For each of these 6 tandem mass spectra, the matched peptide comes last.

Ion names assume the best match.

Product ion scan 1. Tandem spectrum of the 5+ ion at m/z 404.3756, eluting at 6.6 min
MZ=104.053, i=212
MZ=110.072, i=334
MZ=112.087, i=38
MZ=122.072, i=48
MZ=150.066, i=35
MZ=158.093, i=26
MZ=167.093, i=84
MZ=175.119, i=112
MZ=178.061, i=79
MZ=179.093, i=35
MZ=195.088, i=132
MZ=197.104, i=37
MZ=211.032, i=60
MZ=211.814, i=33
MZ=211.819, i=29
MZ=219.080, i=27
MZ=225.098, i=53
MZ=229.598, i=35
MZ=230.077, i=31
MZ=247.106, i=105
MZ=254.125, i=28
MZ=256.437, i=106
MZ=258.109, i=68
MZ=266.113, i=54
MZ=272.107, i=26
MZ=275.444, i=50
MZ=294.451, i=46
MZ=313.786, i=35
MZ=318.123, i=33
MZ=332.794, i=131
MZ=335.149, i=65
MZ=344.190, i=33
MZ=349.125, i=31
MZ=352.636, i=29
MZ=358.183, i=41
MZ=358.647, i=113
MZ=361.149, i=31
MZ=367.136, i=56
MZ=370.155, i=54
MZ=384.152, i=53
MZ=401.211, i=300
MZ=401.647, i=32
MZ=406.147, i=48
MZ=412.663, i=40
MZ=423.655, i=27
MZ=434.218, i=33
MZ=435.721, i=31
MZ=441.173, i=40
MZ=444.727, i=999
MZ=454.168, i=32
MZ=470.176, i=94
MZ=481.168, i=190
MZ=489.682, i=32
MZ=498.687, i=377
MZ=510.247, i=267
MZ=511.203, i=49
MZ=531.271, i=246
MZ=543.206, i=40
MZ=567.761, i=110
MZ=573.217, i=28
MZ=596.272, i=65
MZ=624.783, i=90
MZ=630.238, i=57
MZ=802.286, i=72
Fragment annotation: 444.727: y7^2 | 110.072: Imm-H | 401.211: y6^2 | 510.247: y8^2 | 531.271: y4 | 104.053: Imm-M | 195.088: int(GH) | 175.119: y1 | 567.761: y9^2 | 624.783: y11^2 | 167.093: int(GH-CO) | 596.272: y10^2 | 335.149: y2 | 367.136: int(DGGH) | 225.098: int(HS) | 358.183: int(SNR) | 112.087: Imm-R-NH3 | 197.104: int(HS-CO) | 344.190: y5^2 | 318.123: y2-NH3 | 434.218: y3 | 230.077: int(DGG) | 435.721: y7-H2O^2 | 219.080: int(MS) | 158.093: y1-NH3
What it could be:
#1 [Acetyl]-HDGGHSHGGDMSNRPVC[Carbamidomethyl]R | confident
Formula: C78H120N32O28S2
Monoisotopic mass: 2016.8391 Da
Matched intensity: 58%
Bond coverage: 11 of 17
Source protein: Serine/threonine-protein phosphatase 1 regulatory subunit 10 (PPP1R10, Q96QC0)
Order taken from the database: H1-H7

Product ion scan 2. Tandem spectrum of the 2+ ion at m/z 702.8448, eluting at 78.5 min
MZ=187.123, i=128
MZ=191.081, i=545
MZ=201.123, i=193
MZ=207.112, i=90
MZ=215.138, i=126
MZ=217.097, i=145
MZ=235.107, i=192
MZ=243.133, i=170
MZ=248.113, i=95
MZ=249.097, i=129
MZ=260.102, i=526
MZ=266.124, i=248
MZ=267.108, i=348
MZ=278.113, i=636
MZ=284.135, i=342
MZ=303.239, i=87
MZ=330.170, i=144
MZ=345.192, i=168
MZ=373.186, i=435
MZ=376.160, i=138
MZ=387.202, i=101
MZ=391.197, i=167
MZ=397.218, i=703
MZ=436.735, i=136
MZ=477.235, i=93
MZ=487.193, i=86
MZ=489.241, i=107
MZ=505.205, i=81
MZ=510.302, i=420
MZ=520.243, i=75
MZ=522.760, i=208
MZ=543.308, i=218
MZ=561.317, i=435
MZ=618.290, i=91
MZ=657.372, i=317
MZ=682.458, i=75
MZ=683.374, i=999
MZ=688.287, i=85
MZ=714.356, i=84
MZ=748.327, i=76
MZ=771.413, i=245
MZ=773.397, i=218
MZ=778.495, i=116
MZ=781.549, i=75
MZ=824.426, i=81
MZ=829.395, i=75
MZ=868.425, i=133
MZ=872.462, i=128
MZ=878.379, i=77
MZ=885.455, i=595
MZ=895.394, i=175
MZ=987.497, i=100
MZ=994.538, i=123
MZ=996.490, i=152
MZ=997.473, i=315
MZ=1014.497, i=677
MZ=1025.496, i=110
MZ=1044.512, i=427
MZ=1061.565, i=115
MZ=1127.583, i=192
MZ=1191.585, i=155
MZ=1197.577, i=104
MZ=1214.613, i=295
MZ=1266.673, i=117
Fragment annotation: 397.218: y3 | 1014.497: y8 | 278.113: b2 | 885.455: y7 | 191.081: b1 | 260.102: b2-H2O | 373.186: b3-H2O | 510.302: y4 | 267.108: y2-NH3 | 284.135: y2 | 657.372: y5 | 997.473: y8-NH3 | 1214.613: y10 | 266.124: y2-H2O | 771.413: y6 | 201.123: int(SL) | 1127.583: y9 | 895.394: b7 | 243.133: int(LE) | 391.197: b3 | 996.490: y8-H2O | 376.160: int(NNF) | 868.425: y7-NH3 | 215.138: int(LE-CO) | 489.241: int(NNFL) | 1197.577: y10-NH3 | 505.205: int(ENNF) | 748.327: b6 | 520.243: b4
What it could be:
#1 [Carbamyl]-FSLENNFLLQH | confident
Formula: C64H93N17O19
Monoisotopic mass: 1403.6834 Da
Matched intensity: 60%
Bond coverage: 9 of 10
Source protein: Signal transducer and activator of transcription 1-alpha/beta (STAT1, P42224)
Order taken from the database: Q10-H11

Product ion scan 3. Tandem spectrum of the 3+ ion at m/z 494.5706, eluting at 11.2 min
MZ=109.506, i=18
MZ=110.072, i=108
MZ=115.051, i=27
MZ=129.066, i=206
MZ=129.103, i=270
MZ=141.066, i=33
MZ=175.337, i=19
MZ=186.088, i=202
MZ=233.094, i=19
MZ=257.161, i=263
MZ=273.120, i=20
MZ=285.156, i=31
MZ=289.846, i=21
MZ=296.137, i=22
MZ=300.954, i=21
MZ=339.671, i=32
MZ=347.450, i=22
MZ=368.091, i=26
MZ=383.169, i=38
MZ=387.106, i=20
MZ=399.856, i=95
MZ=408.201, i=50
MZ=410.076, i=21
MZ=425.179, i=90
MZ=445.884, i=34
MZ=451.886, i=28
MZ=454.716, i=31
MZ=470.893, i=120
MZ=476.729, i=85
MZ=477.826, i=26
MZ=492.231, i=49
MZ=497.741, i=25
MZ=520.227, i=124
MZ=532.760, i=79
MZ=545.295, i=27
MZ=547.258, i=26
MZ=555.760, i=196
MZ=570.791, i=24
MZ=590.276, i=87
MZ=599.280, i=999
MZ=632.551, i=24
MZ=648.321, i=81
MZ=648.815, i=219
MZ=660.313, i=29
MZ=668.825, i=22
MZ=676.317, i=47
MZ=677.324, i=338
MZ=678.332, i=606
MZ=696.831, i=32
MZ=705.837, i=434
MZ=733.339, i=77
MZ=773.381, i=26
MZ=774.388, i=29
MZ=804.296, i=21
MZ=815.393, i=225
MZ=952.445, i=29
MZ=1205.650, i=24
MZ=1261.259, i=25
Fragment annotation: 599.280: y11^2 | 678.332: y6 | 705.837: y14^2 | 677.324: y13^2 | 257.161: a4 | 815.393: y7 | 648.815: y12^2 | 129.066: b2 | 186.088: b3 | 555.760: y10^2 | 470.893: y14^3 | 110.072: Imm-H | 425.179: y4 | 590.276: y11-H2O^2 | 476.729: y8^2 | 408.201: y7^2 | 383.169: int(SGTH) | 339.671: y6^2 | 696.831: y14-H2O^2 | 285.156: b4 | 952.445: y8 | 451.886: y13^3 | 545.295: int(PRPGH) | 115.051: int(GG) | 296.137: int(GTH)
What it could be:
#1 AGGVSGTHHPRPGHD | confident
Formula: C61H92N24O20
Monoisotopic mass: 1480.6920 Da
Matched intensity: 76%
Bond coverage: 9 of 14
Source protein: Microtubule-associated protein 1A (MAP1A, P78559)
Order taken from the database: G6-T7, P10-R11, P12-D15

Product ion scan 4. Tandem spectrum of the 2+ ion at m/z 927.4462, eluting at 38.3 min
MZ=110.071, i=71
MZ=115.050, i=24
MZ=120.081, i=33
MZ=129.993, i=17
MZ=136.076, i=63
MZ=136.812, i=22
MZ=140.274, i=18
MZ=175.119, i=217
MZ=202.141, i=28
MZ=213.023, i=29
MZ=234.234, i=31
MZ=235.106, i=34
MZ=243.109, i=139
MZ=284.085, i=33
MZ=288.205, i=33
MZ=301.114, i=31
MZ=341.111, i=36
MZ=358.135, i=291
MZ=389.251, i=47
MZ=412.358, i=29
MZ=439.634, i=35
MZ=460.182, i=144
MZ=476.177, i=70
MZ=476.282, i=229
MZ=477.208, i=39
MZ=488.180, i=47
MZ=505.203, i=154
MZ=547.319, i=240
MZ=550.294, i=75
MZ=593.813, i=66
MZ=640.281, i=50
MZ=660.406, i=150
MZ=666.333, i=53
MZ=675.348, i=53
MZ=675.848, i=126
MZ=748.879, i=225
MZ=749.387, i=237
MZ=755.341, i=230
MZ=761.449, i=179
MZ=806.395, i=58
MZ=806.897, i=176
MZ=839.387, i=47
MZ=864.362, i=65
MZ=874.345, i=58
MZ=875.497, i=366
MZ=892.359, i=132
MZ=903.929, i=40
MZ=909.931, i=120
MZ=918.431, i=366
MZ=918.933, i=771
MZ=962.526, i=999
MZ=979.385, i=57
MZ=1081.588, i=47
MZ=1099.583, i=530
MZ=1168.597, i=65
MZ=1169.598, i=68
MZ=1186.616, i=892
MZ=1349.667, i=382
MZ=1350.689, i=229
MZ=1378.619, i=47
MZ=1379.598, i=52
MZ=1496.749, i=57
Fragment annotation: 962.526: y9 | 1186.616: y11 | 918.933: p-NH3^2 | 1099.583: y10 | 1349.667: y12 | 918.431: p-H2O^2 | 875.497: y8 | 358.135: b4 | 547.319: y5 | 749.387: y13^2 iso1 | 476.282: y4 | 748.879: y13^2 | 175.119: y1 | 761.449: y7 | 505.203: b5 | 660.406: y6 | 243.109: b3 | 892.359: b8 | 550.294: y10^2 | 110.071: Imm-H | 1169.598: y11-NH3 | 593.813: y11^2 | 864.362: a8 | 1168.597: y11-H2O | 136.076: Imm-Y | 806.395: y14^2 | 874.345: b8-H2O | 1496.749: y13 | 979.385: b9 | 675.348: y12^2 | 666.333: y12-H2O^2 | 488.180: b5-NH3 | 1081.588: y10-H2O | 1378.619: b13 | 389.251: y3 | 477.208: a5 | 341.111: b4-NH3 | 120.081: Imm-F | 288.205: y2 | 301.114: int(GQD) | 115.050: b2
What it could be:
#1 GGQDFYSHSNTLASTLR | confident
Formula: C79H120N24O28
Monoisotopic mass: 1852.8704 Da
Matched intensity: 83%
Bond coverage: 15 of 16
Source protein: Kelch-like protein 33 (KLHL33, A6NCF5)
Order taken from the database: none

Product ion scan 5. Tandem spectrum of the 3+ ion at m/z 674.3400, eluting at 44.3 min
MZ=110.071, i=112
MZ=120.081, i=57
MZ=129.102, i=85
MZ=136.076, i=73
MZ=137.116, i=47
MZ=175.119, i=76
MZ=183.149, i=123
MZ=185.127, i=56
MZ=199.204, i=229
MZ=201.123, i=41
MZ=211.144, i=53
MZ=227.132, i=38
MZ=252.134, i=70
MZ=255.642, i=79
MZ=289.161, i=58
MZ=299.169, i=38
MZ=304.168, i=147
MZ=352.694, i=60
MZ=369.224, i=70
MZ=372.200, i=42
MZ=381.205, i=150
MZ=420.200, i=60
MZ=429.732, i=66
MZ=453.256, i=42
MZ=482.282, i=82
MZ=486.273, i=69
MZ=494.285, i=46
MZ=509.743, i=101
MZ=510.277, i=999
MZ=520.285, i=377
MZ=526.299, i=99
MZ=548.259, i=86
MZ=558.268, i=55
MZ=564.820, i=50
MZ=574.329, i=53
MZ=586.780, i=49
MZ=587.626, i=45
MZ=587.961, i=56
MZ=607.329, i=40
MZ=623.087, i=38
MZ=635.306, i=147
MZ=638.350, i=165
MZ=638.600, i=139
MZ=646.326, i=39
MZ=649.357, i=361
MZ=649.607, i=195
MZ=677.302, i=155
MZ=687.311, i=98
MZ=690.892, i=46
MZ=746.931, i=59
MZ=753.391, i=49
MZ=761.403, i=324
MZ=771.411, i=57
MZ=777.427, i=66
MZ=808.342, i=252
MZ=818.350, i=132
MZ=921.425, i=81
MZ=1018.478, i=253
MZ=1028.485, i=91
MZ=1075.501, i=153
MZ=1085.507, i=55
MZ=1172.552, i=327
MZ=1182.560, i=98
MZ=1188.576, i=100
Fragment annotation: 1172.552: y11 | 1018.478: y9 | 808.342: y7 | 638.350: b7 | 677.302: y6 | 1075.501: y10 | 635.306: y12^2 | 509.743: y9^2 | 548.259: y5 | 921.425: y8 | 175.119: y1 | 252.134: int(GPP) | 420.200: y4 | 289.161: y3 | 586.780: y11^2 | 607.329: b14^2
What it could be:
#1 GGRRGGPGGPPGPLMEQMGGR | fairly confident
Formula: C82H137N31O25S2
Monoisotopic mass: 2019.9843 Da
Matched intensity: 27%
Bond coverage: 12 of 20
Source protein: RNA-binding protein EWS (EWSR1, Q01844)
Order taken from the database: G1-P7

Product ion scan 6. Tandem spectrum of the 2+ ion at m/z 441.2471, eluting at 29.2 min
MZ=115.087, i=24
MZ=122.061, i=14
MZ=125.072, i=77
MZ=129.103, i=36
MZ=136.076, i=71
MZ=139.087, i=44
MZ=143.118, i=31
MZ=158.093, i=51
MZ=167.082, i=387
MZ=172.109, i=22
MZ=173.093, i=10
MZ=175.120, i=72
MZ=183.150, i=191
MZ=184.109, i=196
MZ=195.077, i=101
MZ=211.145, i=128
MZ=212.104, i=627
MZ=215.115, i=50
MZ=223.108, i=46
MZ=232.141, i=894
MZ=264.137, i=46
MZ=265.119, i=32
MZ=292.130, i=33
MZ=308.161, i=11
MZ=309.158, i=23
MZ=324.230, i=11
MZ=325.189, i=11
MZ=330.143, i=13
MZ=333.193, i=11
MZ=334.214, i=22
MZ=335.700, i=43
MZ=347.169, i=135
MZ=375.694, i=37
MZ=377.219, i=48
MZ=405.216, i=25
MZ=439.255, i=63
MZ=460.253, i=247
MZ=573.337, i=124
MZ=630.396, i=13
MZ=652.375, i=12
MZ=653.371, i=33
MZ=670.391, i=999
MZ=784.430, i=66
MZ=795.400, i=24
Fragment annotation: 670.391: y6 | 232.141: y2 | 212.104: b2 | 460.253: y4 | 184.109: a2 | 183.150: int(PI-CO) | 347.169: y3 | 211.145: int(PI) | 573.337: y5 | 195.077: b2-NH3 | 175.120: y1 | 784.430: y7 | 439.255: int(PIID) | 158.093: y1-NH3 | 215.115: y2-NH3 | 335.700: y6^2 | 292.130: b3-NH3 | 405.216: b4-NH3 | 309.158: b3 | 330.143: y3-NH3 | 652.375: y6-H2O | 324.230: int(PII) | 325.189: int(NPI)
What it could be:
#1 PNPIIDGR | confident
Formula: C38H64N12O12
Monoisotopic mass: 880.4767 Da
Matched intensity: 80%
Bond coverage: 7 of 7
Order taken from the database: none

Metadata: The sample comes from Homo sapiens. The experiment used HCD for fragmentation.